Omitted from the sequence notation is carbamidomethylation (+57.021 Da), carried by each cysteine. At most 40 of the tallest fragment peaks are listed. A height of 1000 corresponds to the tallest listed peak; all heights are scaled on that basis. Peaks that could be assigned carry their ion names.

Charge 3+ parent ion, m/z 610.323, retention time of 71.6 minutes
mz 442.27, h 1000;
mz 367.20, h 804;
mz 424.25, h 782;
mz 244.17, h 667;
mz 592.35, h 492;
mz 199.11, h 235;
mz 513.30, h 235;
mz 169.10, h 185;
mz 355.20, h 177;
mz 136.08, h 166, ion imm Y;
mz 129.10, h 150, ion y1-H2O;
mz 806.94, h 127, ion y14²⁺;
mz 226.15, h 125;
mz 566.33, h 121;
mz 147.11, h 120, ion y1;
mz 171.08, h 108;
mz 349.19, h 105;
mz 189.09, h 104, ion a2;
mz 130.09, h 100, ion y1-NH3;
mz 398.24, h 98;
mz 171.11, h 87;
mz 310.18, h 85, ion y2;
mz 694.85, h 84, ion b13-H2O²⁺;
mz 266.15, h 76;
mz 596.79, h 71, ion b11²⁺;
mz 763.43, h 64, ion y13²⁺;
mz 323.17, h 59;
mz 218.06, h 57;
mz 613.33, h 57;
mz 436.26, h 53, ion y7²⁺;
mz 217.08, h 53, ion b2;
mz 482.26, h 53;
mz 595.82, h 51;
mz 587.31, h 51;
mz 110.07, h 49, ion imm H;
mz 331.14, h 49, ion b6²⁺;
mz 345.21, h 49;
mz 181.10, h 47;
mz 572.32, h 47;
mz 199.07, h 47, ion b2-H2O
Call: N(deam)TSSNRPLSPHLTIYK, 0.90
Elemental formula: C80H129N23O26 | Calculated mass: 1827.9479 Da | Backbone bonds with an ion: 7 of 15 | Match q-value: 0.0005 | Species: Mus musculus | Precursor neutral mass: 1827.947 Da

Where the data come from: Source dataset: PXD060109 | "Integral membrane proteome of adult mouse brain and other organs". Organism of origin: Mus musculus. Conditions of this sample: genotype: wild type; material: kidney; extract: integral membrane fraction (carbonate-extracted); time: adult. Enzymatic digestion was performed using trypsin.